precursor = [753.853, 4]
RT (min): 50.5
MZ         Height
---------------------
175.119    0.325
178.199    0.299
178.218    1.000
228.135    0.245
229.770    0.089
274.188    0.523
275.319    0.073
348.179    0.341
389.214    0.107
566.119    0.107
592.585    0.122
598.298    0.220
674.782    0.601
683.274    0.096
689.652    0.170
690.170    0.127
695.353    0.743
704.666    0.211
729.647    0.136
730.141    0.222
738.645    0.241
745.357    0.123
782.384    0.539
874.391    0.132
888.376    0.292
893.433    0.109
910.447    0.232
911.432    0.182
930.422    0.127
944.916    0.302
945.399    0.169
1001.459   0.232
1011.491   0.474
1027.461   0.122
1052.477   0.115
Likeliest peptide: VQNTC[Carbamidomethyl]KDNPC[Carbamidomethyl]GRGQC[Carbamidomethyl]LITQSPPYYR (0.90)
Modifications: carbamidomethylation on C5, carbamidomethylation on C10 and carbamidomethylation on C15
Elemental formula: C125H198N40O41S3
Order taken from the database: V1-Q2, N3-C15, P22-Y24
Annotated peaks: 695.35 -> y_5 | 782.38 -> y_6 | 1011.49 -> y_8 | 348.18 -> y_5^2 | 175.12 -> y_1 | 944.92 -> b_16^2 | 888.38 -> b_15^2 | 228.14 -> b_2 | 910.45 -> y_7 | 1001.46 -> b_17^2 | 598.30 -> y_4 | 592.59 -> b_15^3

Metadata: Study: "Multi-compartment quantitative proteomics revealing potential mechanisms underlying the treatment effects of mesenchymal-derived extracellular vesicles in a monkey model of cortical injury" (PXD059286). This one is from Macaca mulatta. Sample details: material: depleted plasma; health: cortical injury of primary motor cortex; time: 14 days after injury (before second infusion). The proteins were cleaved with trypsin. The instrument in this experiment was Orbitrap Fusion Lumos; ions were fragmented by HCD.